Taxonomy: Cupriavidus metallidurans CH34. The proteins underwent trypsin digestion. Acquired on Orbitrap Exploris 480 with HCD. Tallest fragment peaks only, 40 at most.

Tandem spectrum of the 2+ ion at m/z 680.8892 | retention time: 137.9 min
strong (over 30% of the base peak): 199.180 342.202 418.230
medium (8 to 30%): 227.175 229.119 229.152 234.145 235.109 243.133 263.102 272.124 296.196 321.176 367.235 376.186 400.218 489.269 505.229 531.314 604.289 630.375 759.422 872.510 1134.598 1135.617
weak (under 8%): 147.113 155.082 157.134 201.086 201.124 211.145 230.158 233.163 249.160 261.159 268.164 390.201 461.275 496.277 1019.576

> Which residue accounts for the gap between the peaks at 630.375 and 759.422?
That is a gap of 129.047, so it matches glutamate (E) (residue mass 129.043).

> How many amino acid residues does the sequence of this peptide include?
The peptide is 12 residues long.

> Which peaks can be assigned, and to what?
y1 (147.113), a2 (199.180), LD-CO internal (201.124), LP internal (211.145), b2 (227.175), LD internal (229.119), FL-CO internal (233.163), y2 (234.145), DF-CO internal (235.109), LE internal (243.133), FL internal (261.159), DF internal (263.102), PSS internal (272.124), y3 (321.176), b3 (342.202), LDF internal (376.186), FLE internal (390.201), y4-H2O (400.218), y4 (418.230), a4 (461.275), b4 (489.269), DFLE internal (505.229), y5 (531.314), y6 (630.375), y7 (759.422), y8 (872.510), y9 (1019.576), y10 (1134.598)

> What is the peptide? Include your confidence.
LLDFLEVLPSSK
Est. probability: 0.99

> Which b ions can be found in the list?
b2, b3 and b4.

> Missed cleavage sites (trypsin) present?
None.

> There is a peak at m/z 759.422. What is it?
The peak at m/z 759.422 is the ion y7, which here means the last 7 residues (EVLPSSK), charge 1+.

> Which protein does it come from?
KAP P-loop (Rmet_1472, Q1LNC1), residues 580 to 591.